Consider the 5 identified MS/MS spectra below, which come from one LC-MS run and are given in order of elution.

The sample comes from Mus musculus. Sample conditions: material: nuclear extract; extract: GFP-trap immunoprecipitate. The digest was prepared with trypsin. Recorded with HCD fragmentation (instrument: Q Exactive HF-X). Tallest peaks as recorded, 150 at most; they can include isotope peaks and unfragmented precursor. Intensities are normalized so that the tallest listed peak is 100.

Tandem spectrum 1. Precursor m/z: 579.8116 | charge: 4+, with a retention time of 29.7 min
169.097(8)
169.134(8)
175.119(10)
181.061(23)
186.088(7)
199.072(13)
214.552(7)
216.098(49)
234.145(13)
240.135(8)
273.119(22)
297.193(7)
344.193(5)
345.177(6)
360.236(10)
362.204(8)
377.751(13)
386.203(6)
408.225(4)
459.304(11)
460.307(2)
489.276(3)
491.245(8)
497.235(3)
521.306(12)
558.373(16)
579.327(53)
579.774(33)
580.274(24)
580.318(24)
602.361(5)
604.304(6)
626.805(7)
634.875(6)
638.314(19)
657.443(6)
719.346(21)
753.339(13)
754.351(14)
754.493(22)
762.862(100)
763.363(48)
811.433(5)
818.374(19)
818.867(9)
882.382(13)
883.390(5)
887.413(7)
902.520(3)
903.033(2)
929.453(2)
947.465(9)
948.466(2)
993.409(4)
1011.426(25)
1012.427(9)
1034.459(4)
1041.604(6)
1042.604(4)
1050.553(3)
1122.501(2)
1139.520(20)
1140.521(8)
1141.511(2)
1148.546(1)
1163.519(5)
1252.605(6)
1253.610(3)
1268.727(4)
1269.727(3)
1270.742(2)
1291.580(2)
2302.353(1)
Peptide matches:
- MSSVKEEQDIKPVIKDEKGR (0.90)
Theoretical neutral mass: 2315.2155 Da; Precursor neutral mass: 2315.217 Da
Peak labels: 175.119 (y1), 360.236 (y3), 489.276 (y4), 604.304 (y5), 1041.604 (y9), 521.306 (y9++), 1034.459 (b9), 638.314 (b11++), 491.245 (b13+++), 1042.604 (y9 isotope)
Likely interfering peptide: SQSGQIKEEDFEQSK, charge 3, m/z 580.61; its peaks: 216.098 (b2), 234.145 (y2), 362.204 (y3), 753.339 (y6), 882.382 (y7), 1011.426 (y8), 1139.520 (y9), 1252.605 (y10)

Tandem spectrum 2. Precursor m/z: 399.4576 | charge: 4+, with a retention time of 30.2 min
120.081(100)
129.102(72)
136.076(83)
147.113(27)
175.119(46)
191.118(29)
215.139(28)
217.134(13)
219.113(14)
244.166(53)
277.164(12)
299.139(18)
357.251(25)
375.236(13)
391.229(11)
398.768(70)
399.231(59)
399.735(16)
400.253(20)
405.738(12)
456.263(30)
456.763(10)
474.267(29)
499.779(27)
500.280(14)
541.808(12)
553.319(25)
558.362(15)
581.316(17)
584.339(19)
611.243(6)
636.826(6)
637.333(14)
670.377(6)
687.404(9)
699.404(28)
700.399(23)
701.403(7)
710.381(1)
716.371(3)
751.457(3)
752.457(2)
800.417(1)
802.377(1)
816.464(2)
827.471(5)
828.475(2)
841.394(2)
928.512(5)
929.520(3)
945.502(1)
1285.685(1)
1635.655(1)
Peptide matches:
- AFSQYSTLQTHRR (0.99)
Theoretical neutral mass: 1593.8012 Da; Precursor neutral mass: 1593.801 Da
Peak labels: 175.119 (y1), 405.738 (y6++), 456.263 (y7++), 499.779 (y8++), 581.316 (y9++), 219.113 (b2), 636.826 (y10-NH3++), 191.118 (a2), 215.139 (internal TL), 120.081 (immonium F), 136.076 (immonium Y), 456.763 (y7++ isotope), 500.280 (y8++ isotope)

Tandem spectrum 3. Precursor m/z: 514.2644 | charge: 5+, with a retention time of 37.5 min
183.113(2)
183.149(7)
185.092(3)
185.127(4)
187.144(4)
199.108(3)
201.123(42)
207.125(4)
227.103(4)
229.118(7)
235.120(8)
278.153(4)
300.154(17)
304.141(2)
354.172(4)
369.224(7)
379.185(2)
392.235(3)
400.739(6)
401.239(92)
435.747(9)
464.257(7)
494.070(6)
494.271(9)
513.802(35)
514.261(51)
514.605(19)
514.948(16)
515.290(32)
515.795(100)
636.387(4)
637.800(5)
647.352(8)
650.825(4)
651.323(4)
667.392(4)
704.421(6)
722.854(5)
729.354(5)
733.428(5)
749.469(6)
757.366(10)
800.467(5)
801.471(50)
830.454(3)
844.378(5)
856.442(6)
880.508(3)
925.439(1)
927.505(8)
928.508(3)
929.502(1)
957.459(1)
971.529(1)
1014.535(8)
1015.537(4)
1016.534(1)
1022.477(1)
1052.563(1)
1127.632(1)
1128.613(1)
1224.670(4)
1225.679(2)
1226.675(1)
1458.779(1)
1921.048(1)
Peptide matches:
- SPHSTVPEHHPHPISPYEHLLR (0.90)
Theoretical neutral mass: 2566.2829 Da; Precursor neutral mass: 2566.286 Da
Peak labels: 667.392 (y5), 830.454 (y6), 927.505 (y7), 464.257 (y7++), 1014.535 (y8), 1127.632 (y9), 1224.670 (y10), 1458.779 (y12), 185.092 (b2), 304.141 (b3-H2O), 514.261 (prec^5), 856.442 (prec+++), 928.508 (y7 isotope), 1015.537 (y8 isotope), 1016.534 (y8 2nd isotope), 1225.679 (y10 isotope), 1226.675 (y10 2nd isotope)

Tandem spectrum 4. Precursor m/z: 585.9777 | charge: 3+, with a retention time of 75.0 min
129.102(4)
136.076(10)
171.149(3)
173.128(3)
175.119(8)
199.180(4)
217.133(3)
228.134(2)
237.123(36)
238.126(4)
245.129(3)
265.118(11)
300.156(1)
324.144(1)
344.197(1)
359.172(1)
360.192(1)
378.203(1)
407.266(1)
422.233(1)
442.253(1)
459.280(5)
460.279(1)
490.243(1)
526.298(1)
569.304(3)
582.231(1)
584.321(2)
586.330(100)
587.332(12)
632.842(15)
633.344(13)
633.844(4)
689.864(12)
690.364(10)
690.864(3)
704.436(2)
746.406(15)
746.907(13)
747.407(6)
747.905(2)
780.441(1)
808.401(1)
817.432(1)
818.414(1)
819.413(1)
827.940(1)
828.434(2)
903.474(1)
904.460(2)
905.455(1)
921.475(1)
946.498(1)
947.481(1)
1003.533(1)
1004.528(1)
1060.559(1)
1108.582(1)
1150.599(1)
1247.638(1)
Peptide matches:
- TYINPFVSFIDQRR (0.99)
Theoretical neutral mass: 1754.9104 Da; Precursor neutral mass: 1754.911 Da
Peak labels: 175.119 (y1), 459.280 (y3), 344.197 (y5++), 584.321 (y9++), 632.842 (y10++), 689.864 (y11++), 746.406 (y12++), 827.940 (y13++), 265.118 (b2), 378.203 (b3), 442.253 (y3-NH3), 903.474 (y7-H2O), 1003.533 (y8-NH3), 1150.599 (y9-NH3), 360.192 (b3-H2O), 817.432 (b7-H2O), 818.414 (b7-NH3), 904.460 (b8-H2O), 237.123 (a2), 217.133 (internal PF-CO), 228.134 (internal IN), 245.129 (internal PF), 359.172 (internal NPF), 136.076 (immonium Y), 238.126 (a2 isotope), 460.279 (y3 isotope), 633.344 (y10++ isotope), 633.844 (y10++ 2nd isotope), 690.364 (y11++ isotope), 690.864 (y11++ 2nd isotope), 746.907 (y12++ isotope), 747.407 (y12++ 2nd isotope), 747.905 (y12++ 3rd isotope), 819.413 (b7-NH3 isotope), 1004.528 (y8-NH3 isotope)

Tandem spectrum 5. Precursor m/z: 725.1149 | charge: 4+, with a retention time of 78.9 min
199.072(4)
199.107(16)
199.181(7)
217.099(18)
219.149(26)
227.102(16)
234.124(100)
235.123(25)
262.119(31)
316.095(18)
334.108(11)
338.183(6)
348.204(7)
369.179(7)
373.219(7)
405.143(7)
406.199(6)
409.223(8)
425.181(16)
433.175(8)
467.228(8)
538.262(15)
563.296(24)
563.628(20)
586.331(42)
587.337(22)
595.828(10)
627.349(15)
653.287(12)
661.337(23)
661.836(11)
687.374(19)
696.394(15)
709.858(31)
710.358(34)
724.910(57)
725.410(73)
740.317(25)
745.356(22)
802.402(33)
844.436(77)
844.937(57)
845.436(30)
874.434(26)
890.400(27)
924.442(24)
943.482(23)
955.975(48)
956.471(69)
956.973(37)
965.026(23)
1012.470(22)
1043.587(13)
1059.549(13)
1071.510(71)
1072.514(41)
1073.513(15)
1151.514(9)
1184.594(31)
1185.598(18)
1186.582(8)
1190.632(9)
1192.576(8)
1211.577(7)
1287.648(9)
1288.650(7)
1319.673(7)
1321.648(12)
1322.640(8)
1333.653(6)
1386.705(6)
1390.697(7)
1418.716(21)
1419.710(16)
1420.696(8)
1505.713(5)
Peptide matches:
- DSMVIDHTLPTPEAAEFLKDSGGLTPR (0.90)
Theoretical neutral mass: 2896.4277 Da; Precursor neutral mass: 2896.430 Da
Peak labels: 373.219 (y3), 687.374 (y7), 802.402 (y8), 1043.587 (y10), 1190.632 (y11), 595.828 (y11++), 1319.673 (y12), 844.436 (y16++), 563.296 (y16+++), 943.482 (y18++), 334.108 (b3), 433.175 (b4), 1012.470 (b9), 316.095 (b3-H2O), 1192.576 (b11-H2O), 745.356 (b14-H2O++), 563.628 (y16+++ isotope), 844.937 (y16++ isotope), 845.436 (y16++ 2nd isotope)